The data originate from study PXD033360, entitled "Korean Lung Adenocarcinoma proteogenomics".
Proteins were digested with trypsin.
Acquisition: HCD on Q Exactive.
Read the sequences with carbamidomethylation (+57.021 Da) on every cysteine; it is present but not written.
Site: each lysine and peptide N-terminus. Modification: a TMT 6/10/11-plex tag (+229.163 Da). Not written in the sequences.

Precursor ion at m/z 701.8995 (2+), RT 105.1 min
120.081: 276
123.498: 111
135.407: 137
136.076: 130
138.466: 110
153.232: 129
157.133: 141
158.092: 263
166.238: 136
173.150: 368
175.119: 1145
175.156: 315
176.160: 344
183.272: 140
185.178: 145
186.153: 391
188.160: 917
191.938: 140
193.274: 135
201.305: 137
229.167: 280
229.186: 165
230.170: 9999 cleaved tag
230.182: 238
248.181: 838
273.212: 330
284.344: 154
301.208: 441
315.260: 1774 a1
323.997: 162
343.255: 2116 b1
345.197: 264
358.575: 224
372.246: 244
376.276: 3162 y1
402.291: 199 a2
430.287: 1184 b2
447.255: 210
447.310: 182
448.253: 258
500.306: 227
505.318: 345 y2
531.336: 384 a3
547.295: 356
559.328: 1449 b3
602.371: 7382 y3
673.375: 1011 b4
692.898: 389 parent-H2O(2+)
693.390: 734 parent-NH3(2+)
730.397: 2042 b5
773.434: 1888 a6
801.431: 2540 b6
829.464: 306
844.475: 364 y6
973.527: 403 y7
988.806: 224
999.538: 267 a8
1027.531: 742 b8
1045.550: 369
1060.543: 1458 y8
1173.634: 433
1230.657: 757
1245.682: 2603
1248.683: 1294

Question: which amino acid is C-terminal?
It is lysine (K).

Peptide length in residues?
The peptide is 9 residues long.

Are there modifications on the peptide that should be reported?
No.

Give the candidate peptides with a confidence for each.
LSENGAPEK
Confidence: confident, 99%
Other candidates: nothing close

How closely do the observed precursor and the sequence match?
The error is -1.8 ppm relative to the theoretical m/z of 701.9007.

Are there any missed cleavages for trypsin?
Zero.

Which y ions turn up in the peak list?
y1, y2, y3, y6, y7 and y8.